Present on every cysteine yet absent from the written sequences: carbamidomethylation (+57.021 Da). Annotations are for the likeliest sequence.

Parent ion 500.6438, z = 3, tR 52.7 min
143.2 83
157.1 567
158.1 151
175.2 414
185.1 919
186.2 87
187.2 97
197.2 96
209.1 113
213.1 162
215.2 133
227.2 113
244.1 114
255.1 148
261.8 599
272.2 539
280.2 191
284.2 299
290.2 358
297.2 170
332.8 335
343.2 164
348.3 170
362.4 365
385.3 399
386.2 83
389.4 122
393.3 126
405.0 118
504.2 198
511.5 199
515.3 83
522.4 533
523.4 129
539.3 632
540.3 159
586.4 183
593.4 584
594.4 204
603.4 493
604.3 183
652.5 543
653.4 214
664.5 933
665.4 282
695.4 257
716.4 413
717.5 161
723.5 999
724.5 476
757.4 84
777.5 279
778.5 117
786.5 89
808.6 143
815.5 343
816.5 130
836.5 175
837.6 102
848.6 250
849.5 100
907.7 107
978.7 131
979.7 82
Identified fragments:
mz,ion
175.2,y1+
272.2,y2+
385.3,y3+
522.4,y4+
261.8,y4++
593.4,y5+
297.2,y5++
664.5,y6+
332.8,y6++
777.5,y7+
389.4,y7++
848.6,y8+
244.1,b2+
343.2,b3+
539.3,b5+
652.5,b6+
723.5,b7+
362.4,b7++
836.5,b8+
907.7,b9+
978.7,b10+
157.1,y1-H2O+
255.1,y2-NH3+
227.2,b2-NH3+
386.2,y3+ iso1
523.4,y4+ iso1
540.3,b5+ iso1
594.4,y5+ iso1
653.4,b6+ iso1
665.4,y6+ iso1
724.5,b7+ iso1
778.5,y7+ iso1
837.6,b8+ iso1
849.5,y8+ iso1
979.7,b10+ iso1
Call: SRVPVLAIAAHIPR
Confidence: secure, 99%
Lower-ranked matches: none
Mods: none
Molecular formula: C68H118N22O16
Theoretical neutral mass: 1498.9096 Da
Matched intensity: 65%
Bonds covered: 11 of 13
Protein match: Pyruvate dehydrogenase [ubiquinone] (poxB, A0QZB5)
Residues: 90-103
Protein's organism: Mycolicibacterium smegmatis
Measured neutral mass: 1498.910 Da
Residues whose order the peaks leave open: S1-R2, P4-V5

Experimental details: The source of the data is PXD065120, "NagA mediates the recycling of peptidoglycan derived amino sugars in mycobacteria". The sample was taken from Mycolicibacterium smegmatis. Sample conditions: material: whole cells; medium: Middlebrook 7H9; time: mid-exponential phase (OD600 0.8); genotype: wild type. Digestion was done with trypsin. Instrument for these spectra: Orbitrap Fusion. Expect fragment mass errors of up to 0.5 m/z.